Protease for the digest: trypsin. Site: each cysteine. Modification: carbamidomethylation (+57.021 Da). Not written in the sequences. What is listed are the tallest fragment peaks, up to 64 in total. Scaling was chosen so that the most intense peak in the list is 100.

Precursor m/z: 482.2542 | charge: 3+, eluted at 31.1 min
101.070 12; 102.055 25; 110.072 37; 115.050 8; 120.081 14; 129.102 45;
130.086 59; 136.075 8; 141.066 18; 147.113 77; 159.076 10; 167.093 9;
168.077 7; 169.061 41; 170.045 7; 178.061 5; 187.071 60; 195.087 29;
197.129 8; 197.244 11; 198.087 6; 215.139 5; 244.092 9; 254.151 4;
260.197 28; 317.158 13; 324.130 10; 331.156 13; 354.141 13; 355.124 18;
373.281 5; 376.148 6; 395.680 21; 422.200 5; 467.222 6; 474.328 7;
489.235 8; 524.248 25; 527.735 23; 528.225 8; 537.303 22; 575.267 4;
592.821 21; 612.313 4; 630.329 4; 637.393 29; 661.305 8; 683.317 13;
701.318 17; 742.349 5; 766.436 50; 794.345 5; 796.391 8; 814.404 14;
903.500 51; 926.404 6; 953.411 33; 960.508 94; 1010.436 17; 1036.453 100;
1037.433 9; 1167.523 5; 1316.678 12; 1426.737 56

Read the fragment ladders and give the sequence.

For the precursor at m/z 482.2542 in charge state 3+, the neutral mass is 1443.741 Da.

y ions in order from the C-terminus, measured from water plus a proton (19.018):
y1 147.113: +128.095 = K
y2 260.197: +113.084 = L/I
y3 373.281: +113.084 = L/I
y4 474.328: +101.047 = T
y5 637.393: +163.065 = Y
y6 766.436: +129.043 = E
y7 903.500: +137.064 = H
y8 960.508: +57.008 = G
y(n) 1316.678: +356.170 = residues left unassigned
Interval from the last y ion to the full peptide (MH+): 128.07 = Q

These steps get as far as Q(356.170 Da)GHEYTLLK, leaving the gaps open. L = Leu or Ile.

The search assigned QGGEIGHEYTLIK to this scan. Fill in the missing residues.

The gap of 356.170 is GGEI, calculated 356.170.
Calculated mass 1443.736 Da; observed 1443.741 Da.

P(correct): 0.99
Annotation: 147.113 y1, 260.197 y2, 373.281 y3, 474.328 y4, 637.393 y5, 766.436 y6, 903.500 y7, 960.508 y8, 537.303 y9++, 630.329 y11++, 1316.678 y12, 129.102 y1-H2O, 130.086 y1-NH3, 592.821 y10-H2O++, 168.077 b2-H2O, 169.061 b2-NH3, 354.141 b4-H2O, 355.124 b4-NH3, 467.222 b5-H2O, 524.248 b6-H2O, 661.305 b7-H2O, 331.156 b7-H2O++, 395.680 b8-H2O++, 953.411 b9-H2O, 527.735 b10-H2O++, 528.225 b10-NH3++, 101.070 a1, 115.050 internal GG, 159.076 internal GE-CO, 167.093 internal GH-CO, 187.071 internal GE, 195.087 internal GH, 197.129 internal TL-H2O, 215.139 internal TL, 244.092 internal GGE, 324.130 internal GHE, 102.055 imm E, 110.072 imm H, 136.075 imm Y